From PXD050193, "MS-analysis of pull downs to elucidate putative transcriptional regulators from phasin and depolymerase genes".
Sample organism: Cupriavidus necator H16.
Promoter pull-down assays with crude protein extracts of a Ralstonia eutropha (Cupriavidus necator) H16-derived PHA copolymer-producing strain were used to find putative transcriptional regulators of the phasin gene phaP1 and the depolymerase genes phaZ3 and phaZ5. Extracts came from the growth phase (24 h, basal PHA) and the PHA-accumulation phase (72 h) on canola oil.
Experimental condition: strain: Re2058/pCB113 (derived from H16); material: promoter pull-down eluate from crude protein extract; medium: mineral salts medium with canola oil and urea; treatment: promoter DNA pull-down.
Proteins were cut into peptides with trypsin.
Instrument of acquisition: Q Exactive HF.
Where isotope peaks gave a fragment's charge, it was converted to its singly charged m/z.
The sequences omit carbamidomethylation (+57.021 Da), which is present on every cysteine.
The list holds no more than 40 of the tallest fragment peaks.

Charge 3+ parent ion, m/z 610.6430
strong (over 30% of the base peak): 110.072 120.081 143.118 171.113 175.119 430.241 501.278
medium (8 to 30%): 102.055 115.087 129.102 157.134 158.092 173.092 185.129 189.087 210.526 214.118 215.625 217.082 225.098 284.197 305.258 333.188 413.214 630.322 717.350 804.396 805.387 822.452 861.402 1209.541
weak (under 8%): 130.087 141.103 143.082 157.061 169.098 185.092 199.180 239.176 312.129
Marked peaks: 175.12 is y1 +R | 333.19 is y3 +SA | 430.24 is y4 +P | 215.63 is y4++ | 501.28 is y5 +A | 630.32 is y6 +E | 717.35 is y7 +S | 804.40 is y8 +S | 861.40 is y9 +G | 1209.54 is y12 +SNF | 171.11 is b2 +VA | 284.20 is b3 +L | 822.45 is b8 | 158.09 is y1-NH3 | 413.21 is y4-NH3 | 143.12 is a2 | 141.10 is int. AP-CO | 157.13 is int. AL-CO | 169.10 is int. AP | 185.09 is int. PS | 185.13 is int. AL | 189.09 is int. SE-CO | 217.08 is int. SE | 225.10 is int. SH | 312.13 is int. SHS | 102.06 is imm(E) | 110.07 is imm(H) | 120.08 is imm(F)
Proposed peptide: VALLSHSNFGSSEAPSAR 0.99
PTMs: none | Chemical formula: C78H124N24O27 | Precursor error: +0.2 ppm | Intensity explained: 85% | Bond coverage: 12 of 17 | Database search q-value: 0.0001 | Organism: Cupriavidus necator | Observed mass: 1828.907 Da | Residues whose order the peaks leave open: V1-A2, L4-H6, S7-N8, S16-A17